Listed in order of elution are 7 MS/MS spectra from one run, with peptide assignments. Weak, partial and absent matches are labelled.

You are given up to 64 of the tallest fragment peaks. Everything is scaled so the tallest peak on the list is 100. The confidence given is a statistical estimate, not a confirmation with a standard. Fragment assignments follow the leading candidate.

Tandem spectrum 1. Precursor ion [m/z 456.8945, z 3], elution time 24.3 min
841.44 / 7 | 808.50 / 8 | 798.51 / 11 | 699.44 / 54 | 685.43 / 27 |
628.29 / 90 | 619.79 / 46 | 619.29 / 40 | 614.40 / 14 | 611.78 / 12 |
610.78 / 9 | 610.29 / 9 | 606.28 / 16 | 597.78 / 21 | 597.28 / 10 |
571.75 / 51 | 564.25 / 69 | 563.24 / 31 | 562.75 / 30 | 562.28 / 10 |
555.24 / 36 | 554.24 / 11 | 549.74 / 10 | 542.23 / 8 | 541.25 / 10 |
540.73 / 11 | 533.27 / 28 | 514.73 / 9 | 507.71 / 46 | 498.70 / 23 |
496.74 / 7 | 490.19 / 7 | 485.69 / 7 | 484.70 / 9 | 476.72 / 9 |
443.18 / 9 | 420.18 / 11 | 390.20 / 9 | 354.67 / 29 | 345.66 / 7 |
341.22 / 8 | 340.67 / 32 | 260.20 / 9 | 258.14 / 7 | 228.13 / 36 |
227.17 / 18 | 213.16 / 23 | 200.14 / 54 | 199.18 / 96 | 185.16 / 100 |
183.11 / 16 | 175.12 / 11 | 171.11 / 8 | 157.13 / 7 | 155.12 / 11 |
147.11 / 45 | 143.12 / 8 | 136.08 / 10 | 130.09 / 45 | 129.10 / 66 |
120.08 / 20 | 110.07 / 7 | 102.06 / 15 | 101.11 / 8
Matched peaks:
- y1 +K, 147.11
- y5, 562.28
- y9++, 514.73
- y10++ +N, 571.75
- y11++ +L, 628.29
- b2 +LL, 227.17
- b3 +N, 341.22
- y1-H2O, 129.10
- y1-NH3, 130.09
- y2-H2O, 258.14
- y10-H2O++, 562.75
- y10-NH3++, 563.24
- y11-H2O++, 619.29
- a2, 199.18
- Imm-K, 101.11
- Imm-E, 102.06
- y11-H2O++ iso1, 619.79
Interpretation: LLNLSEVANTEK with a calcium ion in place of two protons (+37.947 Da); the site is not settled (low)
Observed mass: 1367.662 Da

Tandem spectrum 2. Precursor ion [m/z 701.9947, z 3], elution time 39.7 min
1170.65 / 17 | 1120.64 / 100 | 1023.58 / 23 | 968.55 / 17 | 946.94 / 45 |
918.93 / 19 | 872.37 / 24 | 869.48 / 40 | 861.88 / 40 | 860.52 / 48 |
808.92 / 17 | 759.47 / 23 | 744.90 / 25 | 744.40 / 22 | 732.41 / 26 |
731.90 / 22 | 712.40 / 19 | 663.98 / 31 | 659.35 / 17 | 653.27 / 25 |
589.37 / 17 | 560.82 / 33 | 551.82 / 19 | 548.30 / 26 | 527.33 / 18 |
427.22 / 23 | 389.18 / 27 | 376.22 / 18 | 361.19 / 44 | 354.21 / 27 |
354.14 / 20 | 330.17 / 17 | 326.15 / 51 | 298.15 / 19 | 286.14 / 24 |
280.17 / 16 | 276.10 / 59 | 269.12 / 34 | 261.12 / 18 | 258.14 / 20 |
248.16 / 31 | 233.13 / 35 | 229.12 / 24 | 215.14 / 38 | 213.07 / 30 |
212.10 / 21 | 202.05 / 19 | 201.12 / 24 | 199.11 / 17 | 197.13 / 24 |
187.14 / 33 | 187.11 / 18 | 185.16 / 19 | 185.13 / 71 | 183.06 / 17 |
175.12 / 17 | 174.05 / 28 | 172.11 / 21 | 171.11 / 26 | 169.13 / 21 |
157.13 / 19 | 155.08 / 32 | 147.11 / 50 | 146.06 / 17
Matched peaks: none made
Interpretation: unassigned
Observed mass: 2102.962 Da

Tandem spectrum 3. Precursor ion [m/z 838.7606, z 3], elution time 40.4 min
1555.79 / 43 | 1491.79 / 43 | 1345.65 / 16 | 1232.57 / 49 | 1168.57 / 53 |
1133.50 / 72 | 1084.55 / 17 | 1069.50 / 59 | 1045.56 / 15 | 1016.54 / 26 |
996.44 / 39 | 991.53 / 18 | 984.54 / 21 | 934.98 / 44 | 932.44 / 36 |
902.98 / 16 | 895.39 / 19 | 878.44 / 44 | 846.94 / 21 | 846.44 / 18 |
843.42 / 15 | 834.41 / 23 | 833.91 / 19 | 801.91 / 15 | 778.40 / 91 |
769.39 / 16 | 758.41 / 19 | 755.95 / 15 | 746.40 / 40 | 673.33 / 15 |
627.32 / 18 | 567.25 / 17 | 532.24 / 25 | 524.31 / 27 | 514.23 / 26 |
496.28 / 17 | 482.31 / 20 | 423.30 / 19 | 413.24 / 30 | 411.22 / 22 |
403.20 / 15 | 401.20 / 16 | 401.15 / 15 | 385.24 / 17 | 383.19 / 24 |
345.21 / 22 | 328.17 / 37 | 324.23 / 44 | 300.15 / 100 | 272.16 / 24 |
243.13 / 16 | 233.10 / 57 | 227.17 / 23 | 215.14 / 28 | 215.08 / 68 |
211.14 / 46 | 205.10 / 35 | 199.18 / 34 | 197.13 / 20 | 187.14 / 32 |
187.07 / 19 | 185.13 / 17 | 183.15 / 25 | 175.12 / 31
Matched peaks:
- y1 +R, 175.12
- y7, 895.39
- y8 +T, 996.44
- y9 +H, 1133.50
- y9++, 567.25
- y10 +V, 1232.57
- y11 +I, 1345.65
- y11++, 673.33
- y13 +PL, 1555.79
- y13++, 778.40
- y15++ +AE, 878.44
- y16++ +I, 934.98
- y17++ +I, 991.53
- y19++ +GE, 1084.55
- b2 +MT, 233.10
- b4 +IG, 403.20
- b5 +E, 532.24
- b7 +II, 758.41
- y8-CH4SO, 932.44
- y9-CH4SO, 1069.50
- y10-CH4SO, 1168.57
- y13-CH4SO, 1491.79
- y13-CH4SO++, 746.40
- y13-H2O++, 769.39
- y14-H2O++, 833.91
- y15-CH4SO++, 846.44
- y16-CH4SO++, 902.98
- b2-H2O, 215.08
- b3-H2O, 328.17
- b5-H2O, 514.23
- b6-H2O, 627.32
- a2, 205.10
- internal PL-CO, 183.15
- internal IA, 185.13
- internal GE, 187.07
- internal TI-CO, 187.14
- internal TI-H2O, 197.13
- internal II-CO, 199.18
- internal PL, 211.14
- internal TI, 215.14
- internal II, 227.17
- internal EI, 243.13
- internal TIG, 272.16
- internal IGE, 300.15
- internal PLI, 324.23
- internal TIGE, 401.20
- internal IAEP, 411.22
- internal IGEI, 413.24
- internal PLIV, 423.30
- y14-H2O++ iso1, 834.41
- y15-CH4SO++ iso1, 846.94
Interpretation: MTIGEIIAEPLIVHTNM(+15.99)TTQER isolated at M+1 (high)
PTMs: oxidation on M17 | Backbone bonds with an ion: 13 of 21 | Observed mass: 2513.260 Da (M+1 peak)

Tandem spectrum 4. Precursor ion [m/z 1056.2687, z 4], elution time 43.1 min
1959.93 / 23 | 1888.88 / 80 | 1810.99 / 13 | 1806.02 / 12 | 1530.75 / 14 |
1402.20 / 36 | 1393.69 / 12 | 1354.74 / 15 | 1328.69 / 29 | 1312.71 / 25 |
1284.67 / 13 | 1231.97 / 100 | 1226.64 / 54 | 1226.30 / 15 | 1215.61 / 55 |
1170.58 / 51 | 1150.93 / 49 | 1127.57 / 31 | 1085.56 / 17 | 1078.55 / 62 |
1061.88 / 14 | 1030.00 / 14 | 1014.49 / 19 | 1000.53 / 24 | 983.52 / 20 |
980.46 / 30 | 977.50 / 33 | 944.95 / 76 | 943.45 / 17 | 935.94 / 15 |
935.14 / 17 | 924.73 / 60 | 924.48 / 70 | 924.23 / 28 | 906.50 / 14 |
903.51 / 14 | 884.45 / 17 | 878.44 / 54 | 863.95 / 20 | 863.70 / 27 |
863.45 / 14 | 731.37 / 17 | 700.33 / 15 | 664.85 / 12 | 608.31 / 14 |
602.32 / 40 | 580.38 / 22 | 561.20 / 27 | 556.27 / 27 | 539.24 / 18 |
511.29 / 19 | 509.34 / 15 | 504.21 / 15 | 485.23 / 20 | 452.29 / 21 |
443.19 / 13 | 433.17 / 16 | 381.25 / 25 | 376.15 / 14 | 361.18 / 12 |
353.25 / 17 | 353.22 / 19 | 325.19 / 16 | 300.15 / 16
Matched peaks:
- y9, 1000.53
- y12 +PSK, 1312.71
- y17, 1810.99
- y26++, 1402.20
- y26+++, 935.14
- b3 +DAI, 300.15
- b5 +NA, 485.23
- b6 +A, 556.27
- y26-NH3++, 1393.69
- b6-NH3, 539.24
Interpretation: DAINAAITYLEGGEPEATTTYNN(+0.98)GVKDVPSKPSEVQVVDK isolated at M+1 (low); or DAINAAITYLEGGEPEATTTYN(+0.98)NGVKDVPSKPSEVQVVDK isolated at M+1 (very low)
Observed mass: 4221.046 Da (M+1 peak)

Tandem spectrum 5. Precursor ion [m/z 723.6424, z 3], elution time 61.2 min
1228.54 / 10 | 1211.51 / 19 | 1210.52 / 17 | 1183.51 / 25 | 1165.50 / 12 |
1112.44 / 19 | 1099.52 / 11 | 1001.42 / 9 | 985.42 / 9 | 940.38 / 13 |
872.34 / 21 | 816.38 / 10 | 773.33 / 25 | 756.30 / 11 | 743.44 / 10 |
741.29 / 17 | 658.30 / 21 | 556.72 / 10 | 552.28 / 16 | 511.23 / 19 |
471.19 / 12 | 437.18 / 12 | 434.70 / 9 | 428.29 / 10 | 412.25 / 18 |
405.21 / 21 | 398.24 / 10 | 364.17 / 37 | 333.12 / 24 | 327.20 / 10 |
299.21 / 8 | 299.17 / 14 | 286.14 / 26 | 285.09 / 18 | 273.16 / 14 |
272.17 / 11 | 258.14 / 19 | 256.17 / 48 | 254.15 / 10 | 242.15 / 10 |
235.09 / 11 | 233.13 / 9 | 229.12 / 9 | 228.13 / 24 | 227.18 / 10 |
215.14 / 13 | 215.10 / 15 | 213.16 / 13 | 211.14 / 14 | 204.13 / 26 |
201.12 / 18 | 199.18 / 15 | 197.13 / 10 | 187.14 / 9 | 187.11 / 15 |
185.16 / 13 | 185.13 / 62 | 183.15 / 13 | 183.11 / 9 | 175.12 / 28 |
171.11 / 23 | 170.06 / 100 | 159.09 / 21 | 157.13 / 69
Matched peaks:
- y2 +GK, 204.13
- y3 +C(+57.02), 364.17
- y4 +F, 511.23
- y5 +F, 658.30
- y6 +D, 773.33
- b2 +AI, 185.13
- b3 +A, 256.17
- b5 +VG, 412.25
- y2-NH3, 187.11
- y6-NH3, 756.30
- a2, 157.13
- internal AVG, 228.13
- internal GVP, 254.15
- internal AVGV, 327.20
- Imm-W, 159.09
Interpretation: AIAVGVPYDGDVWDFFC(+57.02)GK and an iron(III) ion in place of three protons (+52.911 Da), position not fixed by the fragments (fairly high)
Observed mass: 2167.905 Da

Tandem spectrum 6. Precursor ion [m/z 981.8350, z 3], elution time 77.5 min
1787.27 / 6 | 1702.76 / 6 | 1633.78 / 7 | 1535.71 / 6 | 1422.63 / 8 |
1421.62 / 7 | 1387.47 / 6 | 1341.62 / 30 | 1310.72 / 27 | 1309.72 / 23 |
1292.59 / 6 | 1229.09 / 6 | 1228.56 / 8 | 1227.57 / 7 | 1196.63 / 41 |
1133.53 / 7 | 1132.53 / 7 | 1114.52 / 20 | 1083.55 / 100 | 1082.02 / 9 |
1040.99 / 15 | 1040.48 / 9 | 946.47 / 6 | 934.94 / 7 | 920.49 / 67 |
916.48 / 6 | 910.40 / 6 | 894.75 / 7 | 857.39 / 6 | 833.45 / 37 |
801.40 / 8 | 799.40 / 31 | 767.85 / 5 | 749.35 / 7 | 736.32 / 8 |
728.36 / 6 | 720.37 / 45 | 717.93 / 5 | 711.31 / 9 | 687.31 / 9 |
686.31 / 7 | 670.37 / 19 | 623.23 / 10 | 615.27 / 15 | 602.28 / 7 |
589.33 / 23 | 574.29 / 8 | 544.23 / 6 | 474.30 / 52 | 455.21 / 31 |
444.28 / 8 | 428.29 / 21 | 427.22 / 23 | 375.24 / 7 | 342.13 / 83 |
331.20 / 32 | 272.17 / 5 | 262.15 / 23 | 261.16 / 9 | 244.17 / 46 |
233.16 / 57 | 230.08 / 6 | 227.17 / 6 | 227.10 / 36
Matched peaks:
- y2 +SR, 262.15
- y3 +L, 375.24
- y4 +V, 474.30
- y5 +D, 589.33
- y6 +M, 720.37
- y7 +L, 833.45
- y8 +S, 920.49
- y9 +Y, 1083.55
- y10 +L, 1196.63
- y11 +L, 1309.72
- b6, 615.27
- b7 +A, 686.31
- b8 +I, 799.40
- b9 +F, 946.47
- b11 +GE, 1132.53
- b14 +SSD, 1421.62
- b14++, 711.31
- b15++ +L, 767.85
- b16 +V, 1633.78
- b11-H2O, 1114.52
- internal LL, 227.17
- internal ND, 230.08
- internal IF-CO, 233.16
- internal IF, 261.16
- b7 iso1, 687.31
- b11 iso1, 1133.53
- y11 iso1, 1310.72
- b14 iso1, 1422.63
Interpretation: AKNDADAIFGESSDLVLLYSLMDVLSR isolated at M+1 (high)
PTMs: none | Backbone bonds with an ion: 17 of 26 | Observed mass: 2942.483 Da (M+1 peak)

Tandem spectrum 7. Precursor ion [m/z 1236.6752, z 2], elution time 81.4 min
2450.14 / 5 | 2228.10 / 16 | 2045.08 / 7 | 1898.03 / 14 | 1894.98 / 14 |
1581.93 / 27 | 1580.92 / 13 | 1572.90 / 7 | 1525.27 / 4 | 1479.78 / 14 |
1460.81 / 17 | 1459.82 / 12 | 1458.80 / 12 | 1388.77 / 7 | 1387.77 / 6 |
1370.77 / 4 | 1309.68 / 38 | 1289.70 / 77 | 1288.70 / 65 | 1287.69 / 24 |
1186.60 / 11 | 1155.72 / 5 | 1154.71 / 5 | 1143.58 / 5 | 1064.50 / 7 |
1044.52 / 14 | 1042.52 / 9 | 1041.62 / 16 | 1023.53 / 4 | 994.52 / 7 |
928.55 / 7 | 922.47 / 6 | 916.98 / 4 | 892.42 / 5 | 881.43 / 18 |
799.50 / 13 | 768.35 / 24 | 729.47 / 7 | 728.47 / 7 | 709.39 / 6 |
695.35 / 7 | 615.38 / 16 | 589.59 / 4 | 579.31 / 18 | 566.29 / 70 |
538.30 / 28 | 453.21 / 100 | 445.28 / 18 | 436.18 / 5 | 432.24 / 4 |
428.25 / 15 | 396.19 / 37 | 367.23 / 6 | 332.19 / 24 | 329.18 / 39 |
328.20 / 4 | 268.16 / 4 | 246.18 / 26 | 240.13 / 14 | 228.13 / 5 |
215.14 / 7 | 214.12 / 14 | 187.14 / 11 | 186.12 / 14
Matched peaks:
- y3 +GQK, 332.19
- y4 +I, 445.28
- y6 +GI, 615.38
- y7 +L, 728.47
- y8 +A, 799.50
- y9 +E, 928.55
- y10 +L, 1041.62
- y11 +I, 1154.71
- y15, 1580.92
- b2 +TL, 215.14
- b3 +N, 329.18
- b4 +V, 428.25
- a2, 187.14
- y7 iso1, 729.47
- y11 iso1, 1155.72
- y15 iso1, 1581.93
Interpretation: TLNVFSDNPSELILEALGIIGQK isolated at M+1 (low); or TLNVFSDN(+0.98)PSELILEALGIIGQK (low)
Observed mass: 2471.336 Da (M+1 peak)

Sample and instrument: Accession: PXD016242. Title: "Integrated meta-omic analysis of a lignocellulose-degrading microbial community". Recorded for this sample: organism: SEM1b microbial consortium (Ruminiclostridium thermocellum, Coprothermobacter proteolyticus, Methanothermobacter thermautotrophicus and others); material: cells from culture; medium: spruce cellulose medium; time: 13 h. Digestion: trypsin. Precursors were fragmented using HCD; instrument: Q Exactive.